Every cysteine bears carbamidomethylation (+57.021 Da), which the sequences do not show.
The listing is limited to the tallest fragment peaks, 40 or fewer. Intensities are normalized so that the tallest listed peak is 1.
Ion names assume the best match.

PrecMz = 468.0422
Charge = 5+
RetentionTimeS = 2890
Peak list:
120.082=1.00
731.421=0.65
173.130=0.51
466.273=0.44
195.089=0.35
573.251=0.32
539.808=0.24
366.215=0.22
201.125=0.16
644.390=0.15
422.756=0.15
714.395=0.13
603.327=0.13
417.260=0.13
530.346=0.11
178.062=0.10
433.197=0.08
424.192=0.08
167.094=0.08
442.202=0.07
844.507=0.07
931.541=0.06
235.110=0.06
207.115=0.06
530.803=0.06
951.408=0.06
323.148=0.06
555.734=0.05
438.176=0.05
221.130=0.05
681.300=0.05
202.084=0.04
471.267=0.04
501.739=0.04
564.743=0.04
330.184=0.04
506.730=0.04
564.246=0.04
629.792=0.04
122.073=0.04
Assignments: Imm-F 120.082, a2 167.094, SI-CO internal 173.130, b2 195.089, SI internal 201.125, SN internal 202.084, FS-CO internal 207.115, FS internal 235.110, b3 323.148, y6++ 366.215, y3 417.260, y7++ 422.756, b8-H2O++ 433.197, b4 438.176, b8++ 442.202, y8++ 466.273, b9-H2O++ 506.730, y4 530.346, y9-H2O++ 530.803, y9++ 539.808, b10-H2O++ 564.246, b10-NH3++ 564.743, b10++ 573.251, b11++ 629.792, y5 644.390, b6 681.300, y6-NH3 714.395, y6 731.421, y7 844.507, y8 931.541
Candidates, best first:
#1 GHQDKDTTFDLFSISNINRK (99%)
Modifications: none
Formula: C101H158N30O34
Mass error: +8.1 ppm
Share of listed intensity explained: 89%
Bond coverage: 13 of 19
Source protein: Thrombospondin-2 (THBS2, P35442)
Residues: 19-38
Taxon: Homo sapiens
Neutral mass: 2335.175 Da
Residues whose order the peaks leave open: G1-H2, K5-D6, F9-D10, N18-K20

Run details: The analysed material came from Homo sapiens. Method used for fragmentation: HCD.